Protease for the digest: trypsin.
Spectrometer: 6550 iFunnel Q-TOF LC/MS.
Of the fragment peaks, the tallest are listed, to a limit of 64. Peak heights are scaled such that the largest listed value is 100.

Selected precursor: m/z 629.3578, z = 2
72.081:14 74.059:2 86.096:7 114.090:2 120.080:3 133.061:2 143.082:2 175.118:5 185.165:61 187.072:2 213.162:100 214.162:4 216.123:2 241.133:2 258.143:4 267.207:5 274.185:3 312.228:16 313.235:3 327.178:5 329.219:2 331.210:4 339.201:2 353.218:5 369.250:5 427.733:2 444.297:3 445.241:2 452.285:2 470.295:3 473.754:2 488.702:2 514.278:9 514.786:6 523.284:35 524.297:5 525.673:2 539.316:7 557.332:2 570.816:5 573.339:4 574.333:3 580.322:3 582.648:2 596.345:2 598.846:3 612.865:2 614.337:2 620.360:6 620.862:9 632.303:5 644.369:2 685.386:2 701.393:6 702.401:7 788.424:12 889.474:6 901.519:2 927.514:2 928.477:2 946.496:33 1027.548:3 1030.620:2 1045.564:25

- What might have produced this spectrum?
  VIVGTSGAELGVR
How sure: confident
Lower-ranked matches: none close

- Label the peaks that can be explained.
  175.118 [y1]; 274.185 [y2]; 331.210 [y3]; 444.297 [y4]; 573.339 [y5]; 644.369 [y6]; 701.393 [y7]; 788.424 [y8]; 889.474 [y9]; 445.241 [y9²⁺]; 946.496 [y10]; 473.754 [y10²⁺]; 1045.564 [y11]; 523.284 [y11²⁺]; 213.162 [b2]; 312.228 [b3]; 369.250 [b4]; 470.295 [b5]; 557.332 [b6]; 685.386 [b8]; 927.514 [b10]; 928.477 [y10-H2O]; 1027.548 [y11-H2O]; 514.278 [y11-H2O²⁺]; 570.816 [y12-H2O²⁺]; 452.285 [b5-H2O]; 539.316 [b6-H2O]; 596.345 [b7-H2O]; 185.165 [a2]; 620.360 [parent-H2O²⁺]; 258.143 [int VGT]; 72.081 [Imm-V]; 74.059 [Imm-T]; 86.096 [Imm-L/I]; 620.862 [parent-H2O²⁺ M+1]

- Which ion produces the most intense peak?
  The ion b2 gives the peak at m/z 213.162; it corresponds to the first 2 residues (VI), charge 1+.